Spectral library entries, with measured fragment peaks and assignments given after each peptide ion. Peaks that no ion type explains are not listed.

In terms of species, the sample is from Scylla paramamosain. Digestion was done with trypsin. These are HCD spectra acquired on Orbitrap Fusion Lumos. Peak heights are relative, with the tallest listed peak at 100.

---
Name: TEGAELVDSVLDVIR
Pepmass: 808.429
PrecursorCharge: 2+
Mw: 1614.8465
mass_to_charge: [101.0710, 102.0550, 129.0659, 158.0924, 175.1189, 185.1649, 187.0713, 187.1077, 201.0869, 201.1234, 203.1026, 213.0869, 213.1596, 215.1024, 215.1390, 225.1234, 229.1183, 231.0975, 240.0976, 243.1340, 258.1085, 270.1085, 271.1763, 284.1242, 288.1190, 288.2030, 300.1916, 302.1347, 314.1710, 324.1921, 328.1866, 331.1615, 341.1456, 342.2026, 359.1561, 370.2451, 371.1926, 387.1510, 387.2715, 415.2185, 470.1878, 485.2712, 488.1985, 502.2982, 583.2720, 615.3821, 714.4500, 783.4715, 801.4820, 898.4990, 899.4834, 916.5093, 997.5671, 1015.5776, 1110.6503, 1128.6621, 1239.6963, 1257.7043, 1328.7394, 1385.7628]
intensity: [8, 11, 14, 6, 42, 8, 9, 7, 13, 7, 46, 10, 7, 6, 9, 4, 6, 44, 5, 11, 25, 12, 10, 18, 55, 12, 3, 12, 4, 3, 16, 8, 10, 4, 13, 5, 6, 5, 67, 14, 14, 6, 7, 13, 7, 18, 12, 5, 100, 5, 5, 92, 3, 90, 3, 58, 9, 31, 7, 28]
ion: ["internal GA-CO", "E immonium", "internal GA", "y1-NH3", "y1", "internal LV-CO", "internal EG", "internal SV", "internal AE", "internal LD-CO", "a2", "b2-H2O", "internal LV", "internal VD", "internal EL-CO", "internal EL-H2O", "internal LD", "b2", "internal EGA-H2O", "internal EL", "internal EGA", "b3-H2O", "y2-NH3", "internal VDS-H2O", "b3", "y2", "internal SVL", "internal VDS", "internal AEL", "internal ELV-H2O", "internal LVD", "a4", "b4-H2O", "internal ELV", "b4", "y3-NH3", "internal GAEL", "internal EGAE", "y3", "internal LVDS", "b5-H2O", "y4-NH3", "b5", "y4", "b6-H2O", "y5", "y6", "y7-H2O", "y7", "y8-H2O", "y8-NH3", "y8", "y9-H2O", "y9", "y10-H2O", "y10", "y11-H2O", "y11", "y12", "y13"]
Certainty: very strong, 99%

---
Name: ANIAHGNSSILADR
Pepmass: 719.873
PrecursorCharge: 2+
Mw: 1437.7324
mass_to_charge: [110.0713, 112.0870, 144.0768, 158.0923, 167.0929, 169.0607, 172.0716, 173.1284, 175.1189, 181.1083, 186.0872, 195.0875, 200.1391, 201.1234, 209.1032, 228.1344, 266.1246, 271.1767, 273.1194, 290.1462, 299.1713, 322.1875, 344.1563, 361.1831, 380.1684, 457.2402, 474.2671, 479.2730, 507.2680, 526.2682, 535.2725, 587.3523, 674.3826, 761.4138, 858.4315, 875.4572, 914.4672, 915.4521, 932.4787, 1051.5278, 1052.5111, 1069.5386, 1140.5756]
intensity: [100, 5, 7, 13, 5, 13, 20, 5, 61, 9, 70, 16, 6, 5, 17, 5, 4, 5, 7, 5, 25, 4, 7, 8, 4, 4, 8, 4, 4, 4, 15, 5, 7, 14, 7, 20, 5, 8, 92, 4, 6, 43, 26]
ion: ["H immonium", "R-NH3 immonium", "internal GN-CO", "a2", "internal HG-CO", "b2-NH3", "internal GN", "internal SI-CO", "y1", "internal AH-CO", "b2", "internal HG", "internal NI-CO", "internal SI", "internal AH", "internal NI", "internal AHG", "a3", "y2-NH3", "y2", "b3", "internal IAH", "y3-NH3", "y3", "internal AHGN", "y4-NH3", "y4", "a5", "b5", "y10-H2O^2", "y10^2", "y5", "y6", "y7", "y8-NH3", "y8", "y9-H2O", "y9-NH3", "y9", "y10-H2O", "y10-NH3", "y10", "y11"]
Certainty: very strong, 99%